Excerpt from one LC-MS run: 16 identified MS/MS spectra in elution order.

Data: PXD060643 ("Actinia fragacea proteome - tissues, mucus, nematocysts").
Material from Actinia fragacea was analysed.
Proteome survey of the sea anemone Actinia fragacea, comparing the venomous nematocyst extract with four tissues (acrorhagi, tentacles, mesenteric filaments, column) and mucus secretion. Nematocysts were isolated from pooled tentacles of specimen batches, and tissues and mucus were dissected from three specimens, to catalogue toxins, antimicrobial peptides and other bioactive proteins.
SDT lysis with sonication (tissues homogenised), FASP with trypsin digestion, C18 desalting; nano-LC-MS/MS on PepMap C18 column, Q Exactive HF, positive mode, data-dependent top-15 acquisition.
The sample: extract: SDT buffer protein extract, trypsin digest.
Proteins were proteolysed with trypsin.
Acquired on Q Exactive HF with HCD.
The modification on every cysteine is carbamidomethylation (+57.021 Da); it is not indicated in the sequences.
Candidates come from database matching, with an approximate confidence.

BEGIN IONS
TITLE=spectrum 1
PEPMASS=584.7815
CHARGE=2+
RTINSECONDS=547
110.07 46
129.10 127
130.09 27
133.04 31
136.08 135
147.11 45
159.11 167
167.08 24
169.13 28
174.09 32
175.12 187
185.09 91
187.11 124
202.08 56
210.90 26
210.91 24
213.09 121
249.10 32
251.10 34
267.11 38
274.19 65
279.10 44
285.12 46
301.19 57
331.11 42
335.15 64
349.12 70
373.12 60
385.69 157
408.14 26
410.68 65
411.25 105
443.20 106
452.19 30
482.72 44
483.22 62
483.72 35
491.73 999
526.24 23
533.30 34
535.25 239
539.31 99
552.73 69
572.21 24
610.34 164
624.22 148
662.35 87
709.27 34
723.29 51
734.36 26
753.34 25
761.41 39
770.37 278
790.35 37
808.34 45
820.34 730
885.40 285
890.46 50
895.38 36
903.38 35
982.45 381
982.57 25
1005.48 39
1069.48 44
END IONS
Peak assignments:
imm(H) 110.07
imm(C(cam)) 133.04
a2 159.11
internal SP-H2O 167.08
y1 175.12
internal SP 185.09
b2 187.11
internal PD 213.09
y2 274.19
internal PDC 373.12
y6²⁺ 385.69
y3 411.25
y7²⁺ 443.20
y8-H2O²⁺ 482.72
y8-NH3²⁺ 483.22
y8²⁺ 491.73
y9-H2O²⁺ 526.24
y9²⁺ 535.25
y4 539.31
internal PDCAQ 572.21
y5 610.34
internal PDCAQH 709.27
y6-NH3 753.34
y6 770.37
y7 885.40
b8 895.38
y8 982.45
y9 1069.48
Proposed sequence: VSPDCAQHVR (0.99)
Formula: C47H77N17O16S | Bond coverage: 9 of 9 | Protein: Golgi apparatus protein 1-like isoform X1 (LOC116292546, A0A6P8HIS0) | Order not fixed by the main ion series: none
Likely co-fragmented peptide: NSM[Oxidation]PVCECR, charge 2, m/z 584.73; its peaks: b2 202.08, y2 335.15, b3 349.12, y4 624.22, y5 723.29, y6 820.34

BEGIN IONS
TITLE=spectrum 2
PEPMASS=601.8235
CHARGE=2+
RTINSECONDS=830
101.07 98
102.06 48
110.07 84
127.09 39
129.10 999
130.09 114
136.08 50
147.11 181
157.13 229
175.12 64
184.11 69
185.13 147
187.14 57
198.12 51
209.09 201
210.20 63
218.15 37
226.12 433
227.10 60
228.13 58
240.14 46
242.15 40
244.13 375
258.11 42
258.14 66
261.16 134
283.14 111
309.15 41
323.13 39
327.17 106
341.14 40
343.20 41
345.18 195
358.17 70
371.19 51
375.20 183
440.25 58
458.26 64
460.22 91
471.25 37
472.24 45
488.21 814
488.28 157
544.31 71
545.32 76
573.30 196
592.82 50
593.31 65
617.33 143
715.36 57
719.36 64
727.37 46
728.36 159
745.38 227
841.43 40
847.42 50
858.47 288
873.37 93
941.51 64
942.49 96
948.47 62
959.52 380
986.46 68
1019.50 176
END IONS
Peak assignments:
imm(Q) 101.07
imm(E) 102.06
y1-H2O 129.10
y1-NH3 130.09
y1 147.11
b2-H2O 226.12
b2-NH3 227.10
internal LN 228.13
internal IQ 242.15
b2 244.13
internal QE 258.11
y2 261.16
b3-H2O 327.17
internal TIQ 343.20
b3 345.18
y3-NH3 358.17
internal IQE 371.19
y3 375.20
b4-H2O 440.25
b4 458.26
y4-NH3 471.25
internal TIQE 472.24
y4 488.28
y9²⁺ 544.31
parent-H2O²⁺ 592.82
parent-NH3²⁺ 593.31
y5 617.33
b6 715.36
y6-H2O 727.37
y6-NH3 728.36
y6 745.38
y7 858.47
y8-H2O 941.51
b8 942.49
y8 959.52
Proposed sequence: DKTIQELNNK (0.99)
Formula: C50H87N15O19 | Bond coverage: 9 of 9 | Protein: Major antigen-like (LOC116302482, A0A6P8ILJ0) | Order not fixed by the main ion series: none

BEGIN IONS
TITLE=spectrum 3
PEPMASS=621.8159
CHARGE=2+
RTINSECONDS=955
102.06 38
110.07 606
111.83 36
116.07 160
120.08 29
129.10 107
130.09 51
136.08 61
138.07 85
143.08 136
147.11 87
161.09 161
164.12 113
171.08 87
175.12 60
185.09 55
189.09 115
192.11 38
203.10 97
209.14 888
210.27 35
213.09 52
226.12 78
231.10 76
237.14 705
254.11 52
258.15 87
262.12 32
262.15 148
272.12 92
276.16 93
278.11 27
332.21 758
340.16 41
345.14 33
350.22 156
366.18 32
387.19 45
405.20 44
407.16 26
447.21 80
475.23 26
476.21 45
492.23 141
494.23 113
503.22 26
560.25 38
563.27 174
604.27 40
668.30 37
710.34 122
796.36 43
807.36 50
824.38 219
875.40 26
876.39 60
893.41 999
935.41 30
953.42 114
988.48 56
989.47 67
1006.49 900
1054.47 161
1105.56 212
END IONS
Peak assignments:
imm(E) 102.06
imm(H) 110.07
imm(Y) 136.08
y1 175.12
a2 209.14
internal PQ 226.12
b2 237.14
y2 262.15
internal NY 278.11
b3-H2O 332.21
internal PQN 340.16
b3 350.22
internal NYE 407.16
y7²⁺ 447.21
internal PQNY 503.22
y5 668.30
y6 796.36
y7-H2O 875.40
y7-NH3 876.39
y7 893.41
y8-H2O 988.48
y8-NH3 989.47
y8 1006.49
y9 1105.56
Proposed sequence: HVLPQNYESR (0.99)
Formula: C54H83N17O17 | Bond coverage: 7 of 9 | Protein: Gelsolin-like protein 1 (LOC116300248, A0A6P8IA26) | Order not fixed by the main ion series: N6-E8

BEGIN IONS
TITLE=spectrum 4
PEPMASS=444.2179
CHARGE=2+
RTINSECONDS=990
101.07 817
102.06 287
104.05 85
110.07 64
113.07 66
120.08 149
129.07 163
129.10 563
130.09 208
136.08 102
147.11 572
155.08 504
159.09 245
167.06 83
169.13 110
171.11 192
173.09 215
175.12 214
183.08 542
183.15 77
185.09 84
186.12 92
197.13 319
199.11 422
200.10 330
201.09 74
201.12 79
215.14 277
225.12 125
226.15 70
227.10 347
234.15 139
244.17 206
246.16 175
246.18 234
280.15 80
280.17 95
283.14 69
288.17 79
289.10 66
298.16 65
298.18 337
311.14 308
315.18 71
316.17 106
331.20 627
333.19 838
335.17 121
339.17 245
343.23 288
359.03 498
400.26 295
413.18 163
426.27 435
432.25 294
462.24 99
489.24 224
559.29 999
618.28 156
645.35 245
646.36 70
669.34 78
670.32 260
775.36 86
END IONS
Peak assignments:
imm(Q) 101.07
a1 102.06
y1-H2O 129.10
y1-NH3 130.09
y1 147.11
imm(W) 159.09
a2 173.09
b2-H2O 183.08
b2 201.09
y4²⁺ 280.15
b3-H2O 311.14
y2-H2O 315.18
y2-NH3 316.17
y2 333.19
y5-H2O²⁺ 335.17
internal PEW 413.18
y3 462.24
y4 559.29
y5-H2O 669.34
y5-NH3 670.32
Proposed sequence: EAQPEWK (0.98)
Formula: C40H58N10O13 | Bond coverage: 5 of 6 | Protein: Protocadherin-like protein (LOC116305383, A0A6P8IZC5) | Order not fixed by the main ion series: E1-A2

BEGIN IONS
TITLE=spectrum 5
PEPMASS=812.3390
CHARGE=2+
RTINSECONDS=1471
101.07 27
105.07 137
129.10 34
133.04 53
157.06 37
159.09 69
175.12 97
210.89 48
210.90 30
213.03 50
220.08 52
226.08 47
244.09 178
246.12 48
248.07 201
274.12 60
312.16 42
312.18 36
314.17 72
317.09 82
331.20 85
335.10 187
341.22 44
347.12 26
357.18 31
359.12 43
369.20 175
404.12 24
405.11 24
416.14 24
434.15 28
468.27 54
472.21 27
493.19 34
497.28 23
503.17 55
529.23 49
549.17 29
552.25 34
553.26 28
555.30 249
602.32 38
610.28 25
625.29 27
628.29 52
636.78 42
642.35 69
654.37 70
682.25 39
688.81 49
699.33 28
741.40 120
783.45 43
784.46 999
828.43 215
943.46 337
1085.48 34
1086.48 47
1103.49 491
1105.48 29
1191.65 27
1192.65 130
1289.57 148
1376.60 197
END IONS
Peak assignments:
imm(C(cam)) 133.04
imm(W) 159.09
y1 175.12
a2 220.08
internal SW-CO 246.12
b2 248.07
internal SW 274.12
y2 312.18
b3-H2O 317.09
b3 335.10
internal WC 347.12
y3 369.20
internal CSW-H2O 416.14
internal CSW 434.15
y4 468.27
b4-H2O 503.17
internal SWCD 549.17
y10²⁺ 552.25
y5 555.30
y11-NH3²⁺ 636.78
y6 654.37
y12²⁺ 688.81
y7 741.40
y8 828.43
y9 943.46
y10-H2O 1085.48
y10 1103.49
y11 1289.57
y12 1376.60
Proposed sequence: SCSWCDSSVSVGHR (0.99)
Formula: C64H98N22O24S2 | Bond coverage: 12 of 13 | Protein: Uncharacterized protein LOC116303434 isoform X1 (LOC116303434, A0A6P8IP60) | Order not fixed by the main ion series: S1-C2

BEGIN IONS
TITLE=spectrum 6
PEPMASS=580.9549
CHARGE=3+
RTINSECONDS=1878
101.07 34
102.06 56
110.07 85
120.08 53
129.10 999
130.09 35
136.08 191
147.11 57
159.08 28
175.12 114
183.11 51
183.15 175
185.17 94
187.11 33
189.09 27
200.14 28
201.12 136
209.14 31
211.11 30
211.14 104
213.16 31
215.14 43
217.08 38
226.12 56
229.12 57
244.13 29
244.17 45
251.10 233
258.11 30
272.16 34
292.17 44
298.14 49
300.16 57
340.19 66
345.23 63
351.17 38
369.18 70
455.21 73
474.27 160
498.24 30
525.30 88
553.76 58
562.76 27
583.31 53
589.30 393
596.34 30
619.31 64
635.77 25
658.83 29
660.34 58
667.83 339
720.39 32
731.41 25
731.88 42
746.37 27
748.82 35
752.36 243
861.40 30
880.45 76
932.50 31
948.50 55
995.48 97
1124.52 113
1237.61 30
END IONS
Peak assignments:
imm(E) 102.06
imm(Y) 136.08
y1 175.12
internal PL-CO 183.15
internal PL 211.14
internal DK 244.13
a2 251.10
internal YK 292.17
internal EAV 300.16
internal PLE 340.19
y3 345.23
internal PLED 455.21
y4 474.27
y8²⁺ 498.24
y9-H2O²⁺ 553.76
y9²⁺ 562.76
internal PLEDK 583.31
y5 589.30
y10²⁺ 619.31
y11-H2O²⁺ 658.83
y11²⁺ 667.83
y12²⁺ 731.88
b6 746.37
y6 752.36
b7 861.40
y7 880.45
y8 995.48
y9 1124.52
y10 1237.61
Proposed sequence: DYKPLEDKYDEAVR (0.99)
Formula: C77H117N19O27 | Bond coverage: 11 of 13 | Protein: Major antigen-like (LOC116302483, A0A6P8IMP2) | Order not fixed by the main ion series: D1-Y2, A12-V13

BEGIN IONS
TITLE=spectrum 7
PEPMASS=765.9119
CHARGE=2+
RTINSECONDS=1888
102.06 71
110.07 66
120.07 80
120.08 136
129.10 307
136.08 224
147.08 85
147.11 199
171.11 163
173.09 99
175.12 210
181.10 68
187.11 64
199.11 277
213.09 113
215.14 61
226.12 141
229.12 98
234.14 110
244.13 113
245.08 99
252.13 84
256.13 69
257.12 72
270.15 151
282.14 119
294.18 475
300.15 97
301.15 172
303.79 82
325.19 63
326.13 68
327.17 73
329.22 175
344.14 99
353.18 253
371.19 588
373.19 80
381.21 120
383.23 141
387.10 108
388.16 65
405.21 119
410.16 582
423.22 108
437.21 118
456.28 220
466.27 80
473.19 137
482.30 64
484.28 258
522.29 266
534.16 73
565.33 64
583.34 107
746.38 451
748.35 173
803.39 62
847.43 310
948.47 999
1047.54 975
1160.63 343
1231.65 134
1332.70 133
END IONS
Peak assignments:
a2 171.11
internal TA 173.09
y1 175.12
b2-H2O 181.10
internal VS 187.11
b2 199.11
internal PTA-H2O 252.13
internal PTA 270.15
b3-H2O 282.14
b3 300.15
internal SNV 301.15
b4-H2O 353.18
b4 371.19
internal PTAI 383.23
a5 456.28
b5-H2O 466.27
internal PTAIV 482.30
b5 484.28
b6-H2O 565.33
b6 583.34
y7 746.38
y8 847.43
y9 948.47
y10 1047.54
y11 1160.63
Proposed sequence: TPTAIVTTPSNVSSR (0.99)
Formula: C64H111N19O24 | Bond coverage: 8 of 14 | Protein: Uncharacterized protein LOC116295451 isoform X1 (LOC116295451, A0A6P8I2I9) | Order not fixed by the main ion series: T1-P2, P9-S14

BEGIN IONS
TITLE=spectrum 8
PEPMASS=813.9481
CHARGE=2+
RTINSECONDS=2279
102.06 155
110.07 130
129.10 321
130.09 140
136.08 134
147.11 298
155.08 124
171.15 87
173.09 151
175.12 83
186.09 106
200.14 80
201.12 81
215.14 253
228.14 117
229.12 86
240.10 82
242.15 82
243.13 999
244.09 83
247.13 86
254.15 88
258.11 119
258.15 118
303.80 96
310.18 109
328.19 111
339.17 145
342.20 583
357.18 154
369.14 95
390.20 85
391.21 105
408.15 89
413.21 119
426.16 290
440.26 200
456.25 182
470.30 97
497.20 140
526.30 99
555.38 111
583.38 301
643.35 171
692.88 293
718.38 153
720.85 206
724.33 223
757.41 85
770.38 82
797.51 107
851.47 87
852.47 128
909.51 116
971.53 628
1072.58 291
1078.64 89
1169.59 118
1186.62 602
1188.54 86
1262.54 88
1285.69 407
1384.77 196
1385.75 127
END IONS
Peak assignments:
imm(E) 102.06
y1-H2O 129.10
y1-NH3 130.09
y1 147.11
internal EV-CO 201.12
a2 215.14
internal EV 229.12
b2 243.13
y2-H2O 258.15
internal EVV-H2O 310.18
internal EVV 328.19
b3 342.20
y11²⁺ 643.35
y12²⁺ 692.88
y6 718.38
y13²⁺ 757.41
b8 909.51
y8 971.53
y9 1072.58
y10-NH3 1169.59
y10 1186.62
y11 1285.69
y12 1384.77
Proposed sequence: IEVVNTPRPPTFEK (0.99)
Formula: C74H119N19O22 | Bond coverage: 8 of 13 | Protein: Protocadherin-like protein (LOC116305383, A0A6P8IZC5) | Order not fixed by the main ion series: P7-R8, P9-E13

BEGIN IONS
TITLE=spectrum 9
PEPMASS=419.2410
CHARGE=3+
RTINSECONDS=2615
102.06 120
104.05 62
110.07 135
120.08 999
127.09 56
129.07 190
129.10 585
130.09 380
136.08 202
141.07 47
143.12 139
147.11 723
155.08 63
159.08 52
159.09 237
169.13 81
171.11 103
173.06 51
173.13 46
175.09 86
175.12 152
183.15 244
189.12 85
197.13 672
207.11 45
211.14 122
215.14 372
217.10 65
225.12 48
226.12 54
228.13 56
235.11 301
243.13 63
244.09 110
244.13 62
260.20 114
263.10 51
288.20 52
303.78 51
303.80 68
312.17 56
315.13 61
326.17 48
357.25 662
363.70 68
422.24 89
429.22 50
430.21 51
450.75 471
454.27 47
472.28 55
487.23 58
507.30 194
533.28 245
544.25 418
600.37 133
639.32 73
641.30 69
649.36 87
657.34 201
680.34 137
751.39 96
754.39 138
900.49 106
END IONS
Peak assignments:
a1 102.06
y1-H2O 129.10
y1-NH3 130.09
y1 147.11
imm(W) 159.09
a2 215.14
b2-H2O 225.12
internal LGG 228.13
b2 243.13
y2 260.20
internal DPI 326.17
y3 357.25
y7²⁺ 422.24
internal GGWK 429.22
internal WKD 430.21
y8²⁺ 450.75
y4-H2O 454.27
y4 472.28
internal GWKD 487.23
y9²⁺ 507.30
y5 600.37
y8 900.49
Proposed sequence: EILGGWKDPIK (0.99)
Formula: C59H94N14O16 | Bond coverage: 8 of 10 | Protein: Trichohyalin-like isoform X1 (LOC116299023, A0A6P8IDH8) | Order not fixed by the main ion series: E1-I2, G5-W6

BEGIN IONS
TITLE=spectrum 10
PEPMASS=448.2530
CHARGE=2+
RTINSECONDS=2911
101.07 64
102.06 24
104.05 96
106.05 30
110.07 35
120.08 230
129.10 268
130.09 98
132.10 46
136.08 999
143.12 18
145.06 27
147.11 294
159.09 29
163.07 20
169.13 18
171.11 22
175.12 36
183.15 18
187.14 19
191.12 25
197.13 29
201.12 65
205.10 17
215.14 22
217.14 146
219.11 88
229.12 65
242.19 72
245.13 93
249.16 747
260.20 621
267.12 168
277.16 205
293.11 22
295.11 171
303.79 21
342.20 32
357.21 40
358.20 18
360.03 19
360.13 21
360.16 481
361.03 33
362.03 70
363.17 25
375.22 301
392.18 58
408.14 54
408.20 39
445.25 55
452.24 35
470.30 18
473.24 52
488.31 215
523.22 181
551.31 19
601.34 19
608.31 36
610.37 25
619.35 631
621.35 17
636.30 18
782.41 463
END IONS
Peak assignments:
imm(M) 104.05
y1-H2O 129.10
y1-NH3 130.09
imm(Y) 136.08
y1 147.11
internal ID-CO 201.12
internal ML-CO 217.14
internal ID 229.12
y2-H2O 242.19
internal ML 245.13
a2 249.16
y2 260.20
b2 277.16
internal IDM 360.16
b3 392.18
internal IDML 473.24
b4 523.22
y5-H2O 601.34
a5 608.31
y5 619.35
b5 636.30
Proposed sequence: YIDMLLK (0.85)
Formula: C42H70N8O11S | Bond coverage: 5 of 6 | Protein: guanylate cyclase (LOC116304706, A0A6P8ITT8) | Order not fixed by the main ion series: Y1-I2

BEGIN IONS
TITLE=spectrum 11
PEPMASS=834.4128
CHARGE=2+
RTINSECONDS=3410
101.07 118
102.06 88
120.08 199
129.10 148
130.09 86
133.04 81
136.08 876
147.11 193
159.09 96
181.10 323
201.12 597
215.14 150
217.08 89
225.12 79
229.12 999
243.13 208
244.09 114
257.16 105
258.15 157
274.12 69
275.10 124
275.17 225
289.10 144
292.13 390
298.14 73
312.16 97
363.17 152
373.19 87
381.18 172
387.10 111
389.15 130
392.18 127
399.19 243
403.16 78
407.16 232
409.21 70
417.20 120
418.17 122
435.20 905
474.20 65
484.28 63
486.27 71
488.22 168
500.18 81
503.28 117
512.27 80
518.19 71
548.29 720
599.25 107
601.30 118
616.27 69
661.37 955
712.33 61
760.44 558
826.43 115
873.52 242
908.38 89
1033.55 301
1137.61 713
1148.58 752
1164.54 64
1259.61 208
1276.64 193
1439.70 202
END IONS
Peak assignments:
imm(Q) 101.07
imm(E) 102.06
y1-H2O 129.10
y1-NH3 130.09
imm(C(cam)) 133.04
imm(Y) 136.08
y1 147.11
a2 201.12
b2 229.12
internal QD 244.09
y2-H2O 257.16
y2-NH3 258.15
internal CL 274.12
y2 275.17
internal CQ 289.10
internal YQ 292.13
internal CLV 373.19
internal DCL 389.15
b3 392.18
internal YQD 407.16
y3-NH3 418.17
y3 435.20
internal CLVL 486.27
internal DCLV 488.22
y4 548.29
y5 661.37
y6 760.44
y7 873.52
b7 908.38
y8 1033.55
y9 1148.58
y10-NH3 1259.61
y10 1276.64
y11 1439.70
Proposed sequence: VEYQDCLVLLCQK (0.99)
Formula: C72H118N18O23S2 | Bond coverage: 11 of 12 | Protein: 60 kDa heat shock protein, mitochondrial-like (LOC116296731, A0A6P8HZE9) | Order not fixed by the main ion series: V1-E2

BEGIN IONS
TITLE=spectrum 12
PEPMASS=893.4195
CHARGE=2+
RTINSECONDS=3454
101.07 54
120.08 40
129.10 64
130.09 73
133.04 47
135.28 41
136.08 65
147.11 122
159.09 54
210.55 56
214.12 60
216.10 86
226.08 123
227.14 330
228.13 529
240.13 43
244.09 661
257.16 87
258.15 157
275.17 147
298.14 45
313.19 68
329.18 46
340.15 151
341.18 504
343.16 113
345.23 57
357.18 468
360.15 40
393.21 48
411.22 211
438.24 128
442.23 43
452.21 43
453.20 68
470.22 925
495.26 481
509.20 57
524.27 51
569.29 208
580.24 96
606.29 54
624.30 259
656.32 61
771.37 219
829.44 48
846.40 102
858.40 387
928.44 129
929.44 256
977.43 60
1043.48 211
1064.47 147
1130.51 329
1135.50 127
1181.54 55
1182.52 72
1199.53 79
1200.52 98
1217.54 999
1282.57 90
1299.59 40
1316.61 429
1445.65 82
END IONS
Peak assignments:
imm(Q) 101.07
imm(F) 120.08
y1-H2O 129.10
y1-NH3 130.09
imm(Y) 136.08
y1 147.11
internal NE-CO 216.10
internal NE-H2O 226.08
b2 227.14
internal LN 228.13
internal NE 244.09
y2-H2O 257.16
y2-NH3 258.15
y2 275.17
a3 313.19
b3 341.18
internal NEV 343.16
internal LNE 357.18
internal SSNA 360.15
y3 438.24
a4 442.23
b4-H2O 452.21
b4-NH3 453.20
b4 470.22
y4 495.26
b5 569.29
y5-H2O 606.29
y5 624.30
b6 656.32
y6 771.37
y7 858.40
b9 928.44
y8 929.44
y9 1043.48
y10 1130.51
y11-H2O 1199.53
y11-NH3 1200.52
y11 1217.54
y12-NH3 1299.59
y12 1316.61
y13 1445.65
Proposed sequence: [Acetyl]-ALNEVSSNASFEGYQK (0.99)
Formula: C77H116N20O29 | Bond coverage: 14 of 15 | Protein: S-formylglutathione hydrolase (LOC116303122, A0A6P8IPS6) | Order not fixed by the main ion series: A1-L2

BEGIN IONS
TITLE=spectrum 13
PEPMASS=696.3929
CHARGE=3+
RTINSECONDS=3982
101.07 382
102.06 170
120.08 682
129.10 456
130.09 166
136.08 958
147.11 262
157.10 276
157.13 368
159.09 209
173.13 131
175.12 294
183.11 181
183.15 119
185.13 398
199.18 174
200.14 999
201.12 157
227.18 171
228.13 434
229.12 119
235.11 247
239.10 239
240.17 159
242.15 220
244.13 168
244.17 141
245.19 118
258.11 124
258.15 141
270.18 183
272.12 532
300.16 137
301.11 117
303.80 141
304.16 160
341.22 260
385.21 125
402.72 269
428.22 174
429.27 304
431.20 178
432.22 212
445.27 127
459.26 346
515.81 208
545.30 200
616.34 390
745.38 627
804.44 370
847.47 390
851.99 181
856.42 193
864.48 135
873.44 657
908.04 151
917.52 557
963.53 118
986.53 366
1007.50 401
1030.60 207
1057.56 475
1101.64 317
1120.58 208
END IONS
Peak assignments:
imm(Q) 101.07
imm(E) 102.06
y1 175.12
y2 304.16
b8²⁺ 402.72
y7-H2O²⁺ 428.22
y3 432.22
b9²⁺ 459.26
b10²⁺ 515.81
y4 545.30
y5 616.34
y6 745.38
b8 804.44
y15-NH3²⁺ 847.47
y7-NH3 856.42
y7 873.44
b9 917.52
y8 986.53
b10 1030.60
y9 1057.56
b11 1101.64
Proposed sequence: APAHVSLQLLALQEALQER (0.99)
Formula: C92H155N27O28 | Bond coverage: 11 of 18 | Protein: CAP-Gly domain-containing linker protein 1-like (LOC116296118, A0A6P8I5A1) | Order not fixed by the main ion series: A1-Q8

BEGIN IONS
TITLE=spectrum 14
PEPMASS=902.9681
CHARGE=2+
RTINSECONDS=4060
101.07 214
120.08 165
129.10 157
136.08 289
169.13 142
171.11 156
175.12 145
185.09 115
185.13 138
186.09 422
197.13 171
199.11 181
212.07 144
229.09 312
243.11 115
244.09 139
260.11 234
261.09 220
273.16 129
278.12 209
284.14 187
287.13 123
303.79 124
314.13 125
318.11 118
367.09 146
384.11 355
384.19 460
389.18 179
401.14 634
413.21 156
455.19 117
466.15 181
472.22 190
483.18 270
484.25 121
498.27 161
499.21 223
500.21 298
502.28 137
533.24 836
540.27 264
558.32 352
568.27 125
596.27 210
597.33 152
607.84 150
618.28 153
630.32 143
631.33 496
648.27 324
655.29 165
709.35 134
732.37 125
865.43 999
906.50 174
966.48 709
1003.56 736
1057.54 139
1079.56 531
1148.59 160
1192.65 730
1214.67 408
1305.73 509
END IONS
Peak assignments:
y1-H2O 129.10
imm(Y) 136.08
b2-NH3 212.07
b2 229.09
b4-NH3 384.11
b4 401.14
a5 472.22
b5-NH3 483.18
b5 500.21
y4 540.27
b6-NH3 596.27
internal PLDYE 618.28
y5 655.29
b7-NH3 709.35
y7 865.43
y8 966.48
y9 1079.56
y10 1192.65
y11 1305.73
Proposed sequence: NNGDVILLTPLDYETK (0.99)
Formula: C80H129N19O28 | Bond coverage: 9 of 15 | Protein: Protocadherin-like protein (LOC116305383, A0A6P8IZC5) | Order not fixed by the main ion series: G3-D4, P10-L11, Y13-K16

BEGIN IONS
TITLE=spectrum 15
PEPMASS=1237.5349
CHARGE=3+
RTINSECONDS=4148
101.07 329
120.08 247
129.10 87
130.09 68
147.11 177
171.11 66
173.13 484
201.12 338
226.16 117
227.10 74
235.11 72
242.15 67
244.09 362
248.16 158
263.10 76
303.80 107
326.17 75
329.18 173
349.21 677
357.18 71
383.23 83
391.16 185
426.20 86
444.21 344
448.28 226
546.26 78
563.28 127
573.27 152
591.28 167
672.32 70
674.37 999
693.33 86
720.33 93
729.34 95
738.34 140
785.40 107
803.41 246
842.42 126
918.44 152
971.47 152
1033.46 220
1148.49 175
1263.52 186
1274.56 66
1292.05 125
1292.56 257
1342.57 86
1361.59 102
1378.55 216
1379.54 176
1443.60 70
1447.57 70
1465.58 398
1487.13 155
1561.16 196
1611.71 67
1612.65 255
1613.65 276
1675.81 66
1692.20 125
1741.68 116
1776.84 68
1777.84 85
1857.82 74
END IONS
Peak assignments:
imm(Q) 101.07
imm(F) 120.08
y1-H2O 129.10
y1-NH3 130.09
y1 147.11
internal GL 171.11
a2 173.13
b2 201.12
internal PK 226.16
internal EP 227.10
internal FS 235.11
internal LQ 242.15
internal QD 244.09
y2 248.16
internal DF 263.10
internal PEV 326.17
b3 329.18
y3 349.21
internal LQD 357.18
internal QDF 391.16
b4-H2O 426.20
b4 444.21
y4 448.28
a5 563.28
b5-H2O 573.27
b5 591.28
internal PKEEST 672.32
y6 674.37
b6-H2O 720.33
b6 738.34
y7-H2O 785.40
y7 803.41
y8 918.44
y9 1033.46
y10 1148.49
y11 1263.52
y23²⁺ 1292.05
y23²⁺ iso1 1292.56
y24²⁺ 1342.57
y12 1378.55
y26²⁺ 1443.60
y13-H2O 1447.57
y13 1465.58
y27²⁺ 1487.13
b14 1611.71
y14 1612.65
y14 iso1 1613.65
y15 1741.68
Proposed sequence: SLQDFFSSDTPKEESTGLEFSDDDDDEPEVTTK (0.99)
Formula: C157H232N36O68 | Bond coverage: 23 of 32 | Protein: Major antigen-like (LOC116302485, A0A6P8ILG1) | Order not fixed by the main ion series: S1-L2, S8-D9, P11-E14, S15-L18, P28-E29

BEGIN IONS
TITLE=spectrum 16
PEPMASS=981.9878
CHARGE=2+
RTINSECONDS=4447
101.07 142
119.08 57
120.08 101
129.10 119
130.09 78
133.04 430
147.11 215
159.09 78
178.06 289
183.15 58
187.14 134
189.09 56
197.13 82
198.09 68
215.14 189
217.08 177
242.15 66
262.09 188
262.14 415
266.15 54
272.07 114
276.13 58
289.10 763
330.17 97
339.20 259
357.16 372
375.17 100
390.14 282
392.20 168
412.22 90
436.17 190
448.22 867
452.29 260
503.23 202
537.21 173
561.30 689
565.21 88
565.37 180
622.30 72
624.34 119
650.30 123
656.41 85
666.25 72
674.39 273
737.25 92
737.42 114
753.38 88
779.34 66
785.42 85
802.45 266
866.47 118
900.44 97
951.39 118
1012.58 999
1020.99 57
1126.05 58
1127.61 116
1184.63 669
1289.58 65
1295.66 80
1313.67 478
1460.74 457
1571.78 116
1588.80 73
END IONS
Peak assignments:
imm(Q) 101.07
imm(F) 120.08
y1-H2O 129.10
y1-NH3 130.09
imm(C(cam)) 133.04
y1 147.11
imm(W) 159.09
a2 187.14
b2-H2O 197.13
b2 215.14
internal IQ 242.15
internal TC 262.09
y2 262.14
internal QF 276.13
internal CQ 289.10
internal PIQ 339.20
b3-H2O 357.16
b3 375.17
internal TCQ 390.14
internal CQF 436.17
y3 448.22
internal PIQI 452.29
b4 503.23
internal TCQF 537.21
y4 561.30
internal CQFE 565.21
internal PIQII 565.37
b5 650.30
y5 674.39
b6 779.34
y6-NH3 785.42
y6 802.45
b8 951.39
y8 1012.58
y9 1127.61
y10 1184.63
b11 1289.58
y11-H2O 1295.66
y11 1313.67
y12 1460.74
y13-NH3 1571.78
y13 1588.80
Proposed sequence: ITCQFEGDPIQIIWDK (0.99)
Formula: C89H135N21O27S | Bond coverage: 13 of 15 | Protein: Neurogenic locus notch homolog protein 1-like isoform X1 (LOC116305499, A0A6P8IW82) | Order not fixed by the main ion series: I1-T2, P9-I10